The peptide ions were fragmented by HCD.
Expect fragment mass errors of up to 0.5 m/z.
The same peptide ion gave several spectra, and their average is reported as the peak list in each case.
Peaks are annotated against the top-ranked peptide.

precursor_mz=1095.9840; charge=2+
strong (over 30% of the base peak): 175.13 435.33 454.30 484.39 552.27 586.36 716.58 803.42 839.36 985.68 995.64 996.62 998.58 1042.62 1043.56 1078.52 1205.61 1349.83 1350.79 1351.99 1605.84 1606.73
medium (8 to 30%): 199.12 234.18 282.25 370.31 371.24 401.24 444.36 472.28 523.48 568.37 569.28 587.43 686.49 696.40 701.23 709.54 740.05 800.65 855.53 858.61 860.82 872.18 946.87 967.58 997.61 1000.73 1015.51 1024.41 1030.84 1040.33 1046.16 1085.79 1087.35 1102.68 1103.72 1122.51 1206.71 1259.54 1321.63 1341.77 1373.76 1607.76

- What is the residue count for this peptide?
  21 amino acid residues.

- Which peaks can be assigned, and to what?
  199.12 [b2+], 234.18 [y2+], 282.25 [b3-H2O+], 401.24 [b4+], 444.36 [a5+], 454.30 [b5-H2O+], 472.28 [b5+], 484.39 [y4+], 568.37 [b6-H2O+], 569.28 [b6-NH3+], 586.36 [b6+], 686.49 [y6+], 803.42 [y15++], 858.61 [y8+], 1042.62 [y10+], 1043.56 [y10+ isotope], 1087.35 [precursor-H2O++], 1205.61 [y11+], 1206.71 [y11+ isotope], 1605.84 [y15+], 1606.73 [y15+ isotope]

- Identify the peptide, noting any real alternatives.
  TPTTANPGMDYPSGDSDHISK
Confidence in the match: 0.99

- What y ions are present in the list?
  y2, y4, y6, y8, y10, y11 and y15.

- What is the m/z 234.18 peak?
  The peak at m/z 234.18 comes from y2+, that is, the last 2 residues (SK), charge 1+.

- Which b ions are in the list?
  b2, b4, b5 and b6.